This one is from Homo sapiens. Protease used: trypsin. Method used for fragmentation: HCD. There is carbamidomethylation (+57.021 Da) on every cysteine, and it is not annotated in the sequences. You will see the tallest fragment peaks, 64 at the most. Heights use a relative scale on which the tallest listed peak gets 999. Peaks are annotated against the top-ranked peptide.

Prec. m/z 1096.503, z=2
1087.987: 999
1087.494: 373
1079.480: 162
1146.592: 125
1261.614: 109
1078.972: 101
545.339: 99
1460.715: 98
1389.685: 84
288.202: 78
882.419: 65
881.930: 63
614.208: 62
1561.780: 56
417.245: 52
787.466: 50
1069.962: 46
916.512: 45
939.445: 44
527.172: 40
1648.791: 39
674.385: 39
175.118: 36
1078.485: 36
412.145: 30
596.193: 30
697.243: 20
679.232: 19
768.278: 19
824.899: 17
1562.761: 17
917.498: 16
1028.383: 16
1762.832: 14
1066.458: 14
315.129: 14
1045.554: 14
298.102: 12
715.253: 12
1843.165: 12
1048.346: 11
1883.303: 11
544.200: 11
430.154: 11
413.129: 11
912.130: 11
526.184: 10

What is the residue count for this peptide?
The peptide is 19 residues long.

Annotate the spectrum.
- 175.118: y1
- 288.202: y2
- 417.245: y3
- 545.339: y4
- 674.385: y5
- 787.466: y6
- 916.512: y7
- 1045.554: y8
- 1146.592: y9
- 1261.614: y10
- 1389.685: y11
- 1460.715: y12
- 1561.780: y13
- 1648.791: y14
- 824.899: y14 2+
- 1762.832: y15
- 881.930: y15 2+
- 939.445: y16 2+
- 315.129: b3
- 430.154: b4
- 544.200: b5
- 298.102: b3-NH3
- 412.145: b4-H2O
- 413.129: b4-NH3
- 526.184: b5-H2O
- 527.172: b5-NH3
- 614.208: b6-NH3
- 715.253: b7-NH3
- 1028.383: b10-H2O
- 1087.494: precursor-H2O 2+
- 1087.987: precursor-NH3 2+

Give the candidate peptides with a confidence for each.
QGEDNSTAQDTEELEKEIR 0.99

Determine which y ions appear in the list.
y1, y2, y3, y4, y5, y6, y7, y8, y9, y10, y11, y12, y13, y14, y15 and y16.

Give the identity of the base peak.
The annotation at m/z 1087.987 is precursor-NH3 2+, which stands for the whole peptide after loss of ammonia.

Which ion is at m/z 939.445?
The ion observed at m/z 939.445 is y16 2+. It represents the last 16 residues (DNSTAQDTEELEKEIR), charge 2+.